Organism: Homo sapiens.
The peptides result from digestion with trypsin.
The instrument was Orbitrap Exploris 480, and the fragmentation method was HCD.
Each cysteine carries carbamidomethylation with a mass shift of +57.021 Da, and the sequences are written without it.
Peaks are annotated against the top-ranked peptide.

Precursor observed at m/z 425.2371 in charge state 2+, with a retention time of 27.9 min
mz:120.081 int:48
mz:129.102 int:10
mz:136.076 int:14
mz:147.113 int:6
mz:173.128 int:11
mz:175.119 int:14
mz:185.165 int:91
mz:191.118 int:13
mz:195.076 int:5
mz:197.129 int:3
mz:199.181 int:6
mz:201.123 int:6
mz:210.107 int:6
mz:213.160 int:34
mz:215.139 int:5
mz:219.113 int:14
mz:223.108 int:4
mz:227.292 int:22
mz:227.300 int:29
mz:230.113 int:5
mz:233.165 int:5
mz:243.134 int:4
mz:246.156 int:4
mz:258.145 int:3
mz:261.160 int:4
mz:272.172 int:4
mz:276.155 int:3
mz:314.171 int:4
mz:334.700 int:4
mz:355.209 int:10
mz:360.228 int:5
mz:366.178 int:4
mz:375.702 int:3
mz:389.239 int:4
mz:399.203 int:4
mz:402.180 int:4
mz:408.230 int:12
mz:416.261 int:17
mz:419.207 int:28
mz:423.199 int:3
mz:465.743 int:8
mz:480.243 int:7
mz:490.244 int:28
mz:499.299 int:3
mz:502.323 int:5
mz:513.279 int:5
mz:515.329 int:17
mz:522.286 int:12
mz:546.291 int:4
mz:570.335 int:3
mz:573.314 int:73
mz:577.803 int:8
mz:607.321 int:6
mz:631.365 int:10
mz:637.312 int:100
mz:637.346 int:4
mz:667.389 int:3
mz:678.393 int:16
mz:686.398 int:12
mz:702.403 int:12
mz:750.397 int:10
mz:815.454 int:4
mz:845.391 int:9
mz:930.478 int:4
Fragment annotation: 175.119 y1, 419.207 y3, 490.244 y4, 637.312 y5, 750.397 y6, 375.702 y6++, 213.160 b2, 360.228 b3, 355.209 y3-CH4SO, 402.180 y3-NH3, 573.314 y5-CH4SO, 686.398 y6-CH4SO, 185.165 a2, 191.118 internal-FA-CO, 219.113 internal-FA, 233.165 internal-LF-CO, 261.160 internal-LF, 120.081 Imm-F
Top hit: VLFAPM[Oxidation]R (60%) or VLFAP[Oxidation]MR (15%)
Too few site-determining ions to place the modification firmly.